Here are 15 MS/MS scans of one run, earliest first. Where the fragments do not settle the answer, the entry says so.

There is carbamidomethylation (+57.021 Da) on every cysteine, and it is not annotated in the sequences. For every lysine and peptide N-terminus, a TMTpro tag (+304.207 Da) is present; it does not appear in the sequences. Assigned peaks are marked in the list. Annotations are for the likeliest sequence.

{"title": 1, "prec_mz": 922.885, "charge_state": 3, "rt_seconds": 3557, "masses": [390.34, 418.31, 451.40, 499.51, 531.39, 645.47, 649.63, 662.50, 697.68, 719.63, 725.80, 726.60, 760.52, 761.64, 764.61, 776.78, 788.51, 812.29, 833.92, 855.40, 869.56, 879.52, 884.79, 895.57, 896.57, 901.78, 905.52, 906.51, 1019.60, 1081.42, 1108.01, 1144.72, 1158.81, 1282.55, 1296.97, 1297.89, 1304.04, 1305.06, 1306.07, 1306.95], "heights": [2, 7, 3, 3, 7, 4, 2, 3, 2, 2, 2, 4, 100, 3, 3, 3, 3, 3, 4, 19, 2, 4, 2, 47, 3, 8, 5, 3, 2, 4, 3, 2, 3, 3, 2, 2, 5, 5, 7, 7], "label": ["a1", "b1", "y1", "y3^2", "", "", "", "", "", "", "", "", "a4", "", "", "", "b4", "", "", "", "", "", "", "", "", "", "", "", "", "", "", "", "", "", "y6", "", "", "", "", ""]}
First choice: LQLEQQVATGPALDNKK as its M+1 isotope
Posterior probability: 0.90
Molecular formula: C104[13C]21H212N26[15N]6O36 | Calculated monoisotopic mass: 2764.6269 Da | Intensity explained: 40% | Protein match: Plexin-B2 (PLXNB2, O15031) | Order not shown by the fragments: Q2-E4, Q5-P11, A12-D14, N15-K16

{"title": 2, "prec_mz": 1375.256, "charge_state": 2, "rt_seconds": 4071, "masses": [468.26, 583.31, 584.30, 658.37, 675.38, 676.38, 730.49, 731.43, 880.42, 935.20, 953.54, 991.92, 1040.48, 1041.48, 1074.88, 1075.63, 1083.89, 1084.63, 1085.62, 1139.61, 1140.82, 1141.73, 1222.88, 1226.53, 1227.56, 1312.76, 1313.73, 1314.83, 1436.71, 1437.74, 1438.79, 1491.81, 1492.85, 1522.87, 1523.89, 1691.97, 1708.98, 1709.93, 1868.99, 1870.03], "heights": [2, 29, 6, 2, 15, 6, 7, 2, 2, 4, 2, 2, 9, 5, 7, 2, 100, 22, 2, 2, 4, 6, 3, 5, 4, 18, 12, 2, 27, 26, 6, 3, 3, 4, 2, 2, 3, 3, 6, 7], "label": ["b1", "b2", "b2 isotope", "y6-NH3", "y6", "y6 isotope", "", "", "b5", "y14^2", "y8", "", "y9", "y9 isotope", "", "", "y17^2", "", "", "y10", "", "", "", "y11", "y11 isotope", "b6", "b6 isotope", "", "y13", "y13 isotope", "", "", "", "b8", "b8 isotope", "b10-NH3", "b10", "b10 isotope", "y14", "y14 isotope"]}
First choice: YDPSLKPLSVSYDQATSLR as its M+1 isotope
Posterior probability: 0.99
Molecular formula: C111[13C]14H200N26[15N]4O38 | Calculated monoisotopic mass: 2747.4991 Da | Intensity explained: 81% | Protein match: Carbonic anhydrase 2 (CA2, P00918) | Order not shown by the fragments: P3-L5, P7-L8, Y12-D13, Q14-R19

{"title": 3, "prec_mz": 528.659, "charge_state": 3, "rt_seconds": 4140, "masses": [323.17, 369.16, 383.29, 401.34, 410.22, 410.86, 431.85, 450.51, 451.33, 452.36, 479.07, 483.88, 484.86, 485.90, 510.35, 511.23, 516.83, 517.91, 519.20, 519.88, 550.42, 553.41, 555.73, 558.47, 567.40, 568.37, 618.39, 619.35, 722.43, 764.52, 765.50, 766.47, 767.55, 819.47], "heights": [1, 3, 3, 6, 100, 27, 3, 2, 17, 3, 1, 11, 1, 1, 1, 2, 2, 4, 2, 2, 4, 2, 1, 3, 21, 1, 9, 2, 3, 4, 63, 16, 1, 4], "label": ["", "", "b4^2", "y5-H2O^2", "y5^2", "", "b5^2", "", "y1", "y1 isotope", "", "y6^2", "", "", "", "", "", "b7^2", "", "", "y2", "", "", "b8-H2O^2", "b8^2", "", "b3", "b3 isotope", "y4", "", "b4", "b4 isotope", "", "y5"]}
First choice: SILFPN[+0.9840]GVK
Posterior probability: 0.95
Molecular formula: C62[13C]14H124N12[15N]4O19 | Calculated monoisotopic mass: 1582.9580 Da | Intensity explained: 83% | Protein match: Interphotoreceptor matrix proteoglycan 2 (IMPG2, Q9BZV3) | Order not shown by the fragments: S1-L3, N6-G7

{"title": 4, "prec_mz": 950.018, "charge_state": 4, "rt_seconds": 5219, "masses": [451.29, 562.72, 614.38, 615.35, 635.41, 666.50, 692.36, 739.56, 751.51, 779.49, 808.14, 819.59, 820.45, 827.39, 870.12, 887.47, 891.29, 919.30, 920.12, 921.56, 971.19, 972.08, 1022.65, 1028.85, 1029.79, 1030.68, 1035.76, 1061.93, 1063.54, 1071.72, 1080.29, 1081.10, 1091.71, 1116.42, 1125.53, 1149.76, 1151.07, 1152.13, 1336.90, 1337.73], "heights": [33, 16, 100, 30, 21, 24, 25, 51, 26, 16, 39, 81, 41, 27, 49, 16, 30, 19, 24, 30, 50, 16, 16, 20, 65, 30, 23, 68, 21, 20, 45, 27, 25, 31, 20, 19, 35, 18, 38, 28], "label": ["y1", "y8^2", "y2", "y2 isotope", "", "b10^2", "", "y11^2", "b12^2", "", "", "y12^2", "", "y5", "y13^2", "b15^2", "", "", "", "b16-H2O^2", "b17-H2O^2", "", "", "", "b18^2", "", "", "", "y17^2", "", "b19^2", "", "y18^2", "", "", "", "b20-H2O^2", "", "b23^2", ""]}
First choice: LAQEGSEVNVIGIGTSVVTCPQQPSLGGVYK as its M+1 isotope
Posterior probability: 0.90
Molecular formula: C154[13C]14H277N39[15N]4O53S | Calculated monoisotopic mass: 3795.0374 Da | Intensity explained: 58% | Protein match: Nicotinate phosphoribosyltransferase (NAPRT, Q6XQN6) | Order not shown by the fragments: L1-V10, I11-G12, S16-V18, P21-Q23, P24-L26, G27-V29

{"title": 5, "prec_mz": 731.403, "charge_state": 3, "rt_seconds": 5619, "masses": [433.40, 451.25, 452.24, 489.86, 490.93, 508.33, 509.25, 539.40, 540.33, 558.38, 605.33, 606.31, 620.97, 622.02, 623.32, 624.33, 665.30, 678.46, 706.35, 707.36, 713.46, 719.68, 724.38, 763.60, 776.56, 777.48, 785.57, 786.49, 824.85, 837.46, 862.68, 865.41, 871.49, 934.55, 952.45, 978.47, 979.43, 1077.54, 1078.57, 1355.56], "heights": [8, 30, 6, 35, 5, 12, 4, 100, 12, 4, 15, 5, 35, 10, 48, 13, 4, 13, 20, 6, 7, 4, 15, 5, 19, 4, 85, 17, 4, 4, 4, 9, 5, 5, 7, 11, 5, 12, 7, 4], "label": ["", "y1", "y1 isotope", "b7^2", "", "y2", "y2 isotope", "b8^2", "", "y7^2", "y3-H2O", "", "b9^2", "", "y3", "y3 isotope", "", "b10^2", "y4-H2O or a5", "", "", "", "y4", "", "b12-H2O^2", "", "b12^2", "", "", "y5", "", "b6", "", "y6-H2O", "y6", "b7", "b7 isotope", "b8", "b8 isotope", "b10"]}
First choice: GAMGIMLVYDITN[+0.9840]GK
Posterior probability: 0.90
Molecular formula: C85[13C]14H164N18[15N]4O28S2 | Calculated monoisotopic mass: 2191.1878 Da | Intensity explained: 84% | Protein match: Ras-related protein Rab-10 (RAB10, P61026) | Order not shown by the fragments: G1-M6

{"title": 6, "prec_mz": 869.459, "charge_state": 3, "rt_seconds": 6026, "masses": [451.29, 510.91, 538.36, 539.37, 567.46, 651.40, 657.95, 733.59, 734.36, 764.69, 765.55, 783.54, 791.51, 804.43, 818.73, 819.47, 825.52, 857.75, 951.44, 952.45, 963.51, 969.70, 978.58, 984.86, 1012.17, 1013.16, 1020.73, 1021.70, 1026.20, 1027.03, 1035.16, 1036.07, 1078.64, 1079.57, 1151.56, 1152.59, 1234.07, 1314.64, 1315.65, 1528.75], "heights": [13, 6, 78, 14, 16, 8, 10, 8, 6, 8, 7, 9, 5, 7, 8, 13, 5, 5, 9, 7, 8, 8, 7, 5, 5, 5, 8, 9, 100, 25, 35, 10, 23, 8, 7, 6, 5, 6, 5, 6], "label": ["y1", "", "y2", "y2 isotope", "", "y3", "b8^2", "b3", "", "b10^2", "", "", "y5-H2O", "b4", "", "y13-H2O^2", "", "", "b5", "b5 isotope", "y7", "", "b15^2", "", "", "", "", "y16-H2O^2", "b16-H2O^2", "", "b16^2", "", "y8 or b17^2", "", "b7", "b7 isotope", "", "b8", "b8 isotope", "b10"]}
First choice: LEWAFSLYDVDGN[-17.0265]GTISK
Posterior probability: 0.70

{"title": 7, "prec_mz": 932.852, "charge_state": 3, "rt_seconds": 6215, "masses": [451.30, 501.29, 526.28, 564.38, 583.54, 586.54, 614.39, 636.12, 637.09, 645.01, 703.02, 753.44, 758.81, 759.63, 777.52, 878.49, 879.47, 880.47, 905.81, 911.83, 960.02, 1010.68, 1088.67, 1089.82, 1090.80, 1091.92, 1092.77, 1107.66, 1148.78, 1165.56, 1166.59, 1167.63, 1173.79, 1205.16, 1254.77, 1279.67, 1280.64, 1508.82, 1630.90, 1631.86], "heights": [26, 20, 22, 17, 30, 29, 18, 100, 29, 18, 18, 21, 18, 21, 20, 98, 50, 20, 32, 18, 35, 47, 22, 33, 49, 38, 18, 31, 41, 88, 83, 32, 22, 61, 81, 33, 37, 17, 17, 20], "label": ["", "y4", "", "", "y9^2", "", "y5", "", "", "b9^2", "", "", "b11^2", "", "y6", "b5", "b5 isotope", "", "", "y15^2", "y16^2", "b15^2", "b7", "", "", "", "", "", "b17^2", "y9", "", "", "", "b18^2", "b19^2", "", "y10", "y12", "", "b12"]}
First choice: IAM[+15.9949]LEPLTVDLN[+0.9840]PQYYLLVNR
Posterior probability: 0.80
Competing matches: IAM[+15.9949]LEPLTVDLNPQ[+0.9840]YYLLVNR (confidence 0.10)
Protein match: KIF-binding protein (KIFBP, Q96EK5)

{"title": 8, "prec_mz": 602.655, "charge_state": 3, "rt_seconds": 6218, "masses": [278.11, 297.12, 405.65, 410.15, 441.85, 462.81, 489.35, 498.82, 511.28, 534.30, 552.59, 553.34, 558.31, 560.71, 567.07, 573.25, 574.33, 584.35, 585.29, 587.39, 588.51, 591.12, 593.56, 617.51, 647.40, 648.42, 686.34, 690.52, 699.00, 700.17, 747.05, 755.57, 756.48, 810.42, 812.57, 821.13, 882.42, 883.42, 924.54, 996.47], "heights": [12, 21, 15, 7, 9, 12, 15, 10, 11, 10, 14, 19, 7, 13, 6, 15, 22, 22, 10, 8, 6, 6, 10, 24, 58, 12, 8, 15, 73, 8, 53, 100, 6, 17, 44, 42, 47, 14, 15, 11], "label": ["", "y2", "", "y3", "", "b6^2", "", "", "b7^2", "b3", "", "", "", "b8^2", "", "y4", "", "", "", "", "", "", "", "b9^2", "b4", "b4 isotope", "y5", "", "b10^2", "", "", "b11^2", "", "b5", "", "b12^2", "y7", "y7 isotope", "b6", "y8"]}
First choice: SAAIYNPVIYIMM[+15.9949]
Posterior probability: 0.90
Competing matches: SAAIYNPVIYIM[+15.9949]M (confidence 0.10)
The site of the modification is ambiguous.
Molecular formula: C77[13C]7H133N15[15N]2O22S2 | Calculated monoisotopic mass: 1804.9428 Da | Intensity explained: 62% | Protein match: Rhodopsin (RHO, P08100) | Order not shown by the fragments: S1-A3

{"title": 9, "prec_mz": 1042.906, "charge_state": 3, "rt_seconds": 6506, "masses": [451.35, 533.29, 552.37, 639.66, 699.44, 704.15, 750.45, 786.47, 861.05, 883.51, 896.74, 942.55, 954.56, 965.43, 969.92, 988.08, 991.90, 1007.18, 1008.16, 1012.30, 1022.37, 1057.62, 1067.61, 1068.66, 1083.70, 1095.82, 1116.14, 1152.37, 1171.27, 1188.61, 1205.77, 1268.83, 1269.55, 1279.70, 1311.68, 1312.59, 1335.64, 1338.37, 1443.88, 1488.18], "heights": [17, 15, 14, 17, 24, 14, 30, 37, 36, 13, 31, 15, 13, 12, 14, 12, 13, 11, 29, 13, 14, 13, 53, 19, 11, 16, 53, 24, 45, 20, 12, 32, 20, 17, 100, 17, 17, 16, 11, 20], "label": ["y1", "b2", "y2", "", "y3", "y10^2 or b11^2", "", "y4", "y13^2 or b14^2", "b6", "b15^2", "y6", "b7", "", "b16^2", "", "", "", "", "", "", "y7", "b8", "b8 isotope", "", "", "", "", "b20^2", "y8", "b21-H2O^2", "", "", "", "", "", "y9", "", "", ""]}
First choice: DLPPGVALPLESNLAFMN[+0.9840]GVSFTK
Posterior probability: 0.99
Molecular formula: C131[13C]14H230N28[15N]4O41S | Calculated monoisotopic mass: 3125.6968 Da | Intensity explained: 46% | Protein match: Iron-sulfur cluster assembly factor IBA57, mitochondrial (IBA57, Q5T440) | Order not shown by the fragments: D1-L2, P3-V6, P9-A15, G19-V20

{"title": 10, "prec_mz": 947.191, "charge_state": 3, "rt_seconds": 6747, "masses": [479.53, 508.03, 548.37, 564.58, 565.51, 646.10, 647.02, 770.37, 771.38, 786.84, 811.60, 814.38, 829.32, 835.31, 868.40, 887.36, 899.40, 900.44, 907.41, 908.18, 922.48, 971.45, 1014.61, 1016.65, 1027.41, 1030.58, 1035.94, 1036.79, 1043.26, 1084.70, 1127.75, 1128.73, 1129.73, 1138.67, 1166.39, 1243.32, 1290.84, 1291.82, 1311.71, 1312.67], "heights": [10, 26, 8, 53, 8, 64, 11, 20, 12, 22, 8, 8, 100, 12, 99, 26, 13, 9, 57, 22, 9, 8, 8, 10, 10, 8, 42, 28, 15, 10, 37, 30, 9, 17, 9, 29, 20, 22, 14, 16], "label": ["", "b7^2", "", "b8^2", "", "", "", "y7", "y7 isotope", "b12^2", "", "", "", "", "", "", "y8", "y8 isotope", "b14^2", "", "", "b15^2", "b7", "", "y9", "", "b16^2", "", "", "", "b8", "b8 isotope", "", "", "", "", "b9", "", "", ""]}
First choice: QLQVLAGIYPIAQIQEPYTAVGY
Posterior probability: 0.90
Molecular formula: C127[13C]7H208N28[15N]2O37 | Calculated monoisotopic mass: 2838.5492 Da | Intensity explained: 39% | Protein match: Guanine nucleotide-binding protein-like 1 (GNL1, P36915) | Order not shown by the fragments: Q1-G7, P10-A12, Q13-I14, P17-Y23

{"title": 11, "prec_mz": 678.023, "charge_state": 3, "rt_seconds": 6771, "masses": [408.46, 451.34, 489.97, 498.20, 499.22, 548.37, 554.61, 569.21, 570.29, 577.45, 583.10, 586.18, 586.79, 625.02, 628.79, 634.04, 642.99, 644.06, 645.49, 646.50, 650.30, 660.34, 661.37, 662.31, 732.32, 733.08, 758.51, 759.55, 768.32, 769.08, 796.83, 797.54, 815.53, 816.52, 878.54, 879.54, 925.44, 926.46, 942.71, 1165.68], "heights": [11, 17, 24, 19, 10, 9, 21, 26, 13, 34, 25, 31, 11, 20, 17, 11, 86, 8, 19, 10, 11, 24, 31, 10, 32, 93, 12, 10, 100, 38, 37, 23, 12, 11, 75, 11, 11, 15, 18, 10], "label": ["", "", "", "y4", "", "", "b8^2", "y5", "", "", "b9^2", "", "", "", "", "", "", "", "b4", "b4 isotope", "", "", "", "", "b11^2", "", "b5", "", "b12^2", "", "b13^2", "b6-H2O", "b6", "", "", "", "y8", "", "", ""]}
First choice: GALVLGYEGWLAGYQM
Posterior probability: 0.90
Molecular formula: C89[13C]7H143N19[15N]2O25S | Calculated monoisotopic mass: 2031.0460 Da | Intensity explained: 35% | Protein match: Non-selective voltage-gated ion channel VDAC1 (VDAC1, P21796) | Order not shown by the fragments: G1-V4, Y7-E8, W10-L11, Y14-M16

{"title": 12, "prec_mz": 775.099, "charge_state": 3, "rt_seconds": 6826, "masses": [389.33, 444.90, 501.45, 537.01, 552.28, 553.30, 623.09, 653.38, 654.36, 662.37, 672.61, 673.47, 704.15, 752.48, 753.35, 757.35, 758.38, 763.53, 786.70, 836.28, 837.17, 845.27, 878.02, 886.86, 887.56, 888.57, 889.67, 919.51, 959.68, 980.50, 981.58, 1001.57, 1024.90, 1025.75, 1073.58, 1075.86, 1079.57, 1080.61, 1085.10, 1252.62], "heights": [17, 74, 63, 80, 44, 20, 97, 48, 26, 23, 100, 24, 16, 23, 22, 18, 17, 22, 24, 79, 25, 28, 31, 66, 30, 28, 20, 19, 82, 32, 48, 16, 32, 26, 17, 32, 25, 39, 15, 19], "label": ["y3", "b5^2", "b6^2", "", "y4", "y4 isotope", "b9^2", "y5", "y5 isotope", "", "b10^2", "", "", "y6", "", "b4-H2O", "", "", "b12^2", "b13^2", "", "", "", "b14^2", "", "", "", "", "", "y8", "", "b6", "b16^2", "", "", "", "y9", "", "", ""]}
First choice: VQENLLAN[+0.9840]GVDLVTYITR
Posterior probability: 0.70

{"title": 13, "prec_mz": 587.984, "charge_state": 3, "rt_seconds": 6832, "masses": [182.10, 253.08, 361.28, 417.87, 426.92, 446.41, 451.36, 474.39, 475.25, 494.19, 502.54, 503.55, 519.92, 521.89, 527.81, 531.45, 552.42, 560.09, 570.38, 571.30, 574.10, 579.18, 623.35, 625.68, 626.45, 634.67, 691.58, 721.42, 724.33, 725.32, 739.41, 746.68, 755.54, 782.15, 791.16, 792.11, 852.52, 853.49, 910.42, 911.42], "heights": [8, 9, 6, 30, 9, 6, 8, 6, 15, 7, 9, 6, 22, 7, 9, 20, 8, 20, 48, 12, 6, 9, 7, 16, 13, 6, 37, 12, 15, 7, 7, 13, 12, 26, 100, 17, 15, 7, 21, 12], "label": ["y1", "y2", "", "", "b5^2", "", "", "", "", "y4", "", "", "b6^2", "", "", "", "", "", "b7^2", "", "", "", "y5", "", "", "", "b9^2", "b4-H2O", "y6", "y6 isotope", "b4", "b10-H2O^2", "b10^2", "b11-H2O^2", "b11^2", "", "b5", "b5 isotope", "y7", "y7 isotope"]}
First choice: AYLSIWTELQAY
Posterior probability: 0.90
Molecular formula: C78[13C]7H125N15[15N]2O23 | Calculated monoisotopic mass: 1760.9310 Da | Intensity explained: 63% | Protein match: Adenylyl cyclase-associated protein 1 (CAP1, Q01518) | Order not shown by the fragments: A1-S4

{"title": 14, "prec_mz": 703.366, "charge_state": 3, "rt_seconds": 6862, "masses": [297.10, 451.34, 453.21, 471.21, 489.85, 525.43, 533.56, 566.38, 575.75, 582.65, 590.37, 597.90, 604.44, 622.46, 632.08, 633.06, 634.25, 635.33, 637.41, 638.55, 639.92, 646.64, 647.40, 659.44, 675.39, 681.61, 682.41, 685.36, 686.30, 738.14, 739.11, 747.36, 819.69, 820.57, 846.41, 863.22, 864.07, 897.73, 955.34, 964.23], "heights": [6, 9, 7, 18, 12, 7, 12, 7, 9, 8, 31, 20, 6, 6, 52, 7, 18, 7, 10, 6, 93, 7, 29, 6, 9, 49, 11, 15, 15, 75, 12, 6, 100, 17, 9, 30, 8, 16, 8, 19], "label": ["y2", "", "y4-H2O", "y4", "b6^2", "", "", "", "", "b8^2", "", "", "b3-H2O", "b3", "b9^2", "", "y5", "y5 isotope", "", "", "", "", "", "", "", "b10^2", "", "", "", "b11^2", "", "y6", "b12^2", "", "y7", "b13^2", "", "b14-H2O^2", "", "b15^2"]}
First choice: AFVEQVANVVLYSSDY
Posterior probability: 0.90
Molecular formula: C91[13C]7H147N19[15N]2O30 | Calculated monoisotopic mass: 2107.0798 Da | Intensity explained: 56% | Protein match: S-arrestin (SAG, P10523) | Order not shown by the fragments: A1-V3, E4-V6, A7-N8

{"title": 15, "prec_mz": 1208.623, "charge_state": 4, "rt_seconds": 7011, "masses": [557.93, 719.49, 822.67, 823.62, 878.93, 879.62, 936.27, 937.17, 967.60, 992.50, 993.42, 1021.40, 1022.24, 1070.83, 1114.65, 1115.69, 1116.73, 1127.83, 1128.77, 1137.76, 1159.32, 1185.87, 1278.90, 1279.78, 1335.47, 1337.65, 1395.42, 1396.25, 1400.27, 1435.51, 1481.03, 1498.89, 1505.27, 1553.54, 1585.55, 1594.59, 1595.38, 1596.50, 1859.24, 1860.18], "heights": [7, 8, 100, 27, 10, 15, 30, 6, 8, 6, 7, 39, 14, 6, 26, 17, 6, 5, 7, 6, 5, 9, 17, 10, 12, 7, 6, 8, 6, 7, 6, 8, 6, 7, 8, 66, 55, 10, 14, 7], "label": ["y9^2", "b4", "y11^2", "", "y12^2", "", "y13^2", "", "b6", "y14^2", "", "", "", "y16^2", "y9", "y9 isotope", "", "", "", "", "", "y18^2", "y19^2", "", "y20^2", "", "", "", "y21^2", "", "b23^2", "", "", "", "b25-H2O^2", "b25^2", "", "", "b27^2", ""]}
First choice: LTSITFSDENDDQDFELWDDVGLNIPKPPDLLQLYR as its M+1 isotope
Posterior probability: 0.85
Molecular formula: C206[13C]14H335N47[15N]4O70 | Calculated monoisotopic mass: 4829.4573 Da | Intensity explained: 57% | Protein match: RAB11-binding protein RELCH (RELCH, Q9P260) | Order not shown by the fragments: L1-I4, T5-F6, S7-F15, V21-G22, P26-K27, P28-R36

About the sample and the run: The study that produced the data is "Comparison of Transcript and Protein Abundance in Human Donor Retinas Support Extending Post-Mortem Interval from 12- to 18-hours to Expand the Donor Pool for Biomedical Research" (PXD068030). Biological source: Homo sapiens. Conditions of this sample: material: retina (macular punch inferior to fovea); mixed in multiplex: post-mortem interval 12 h and 18 h, 7 donors; fraction: high pH fraction 31% acetonitrile. Protease for the digest: trypsin. Spectra were recorded on Orbitrap Eclipse using CID fragmentation. Fragment tolerance: 0.5 m/z.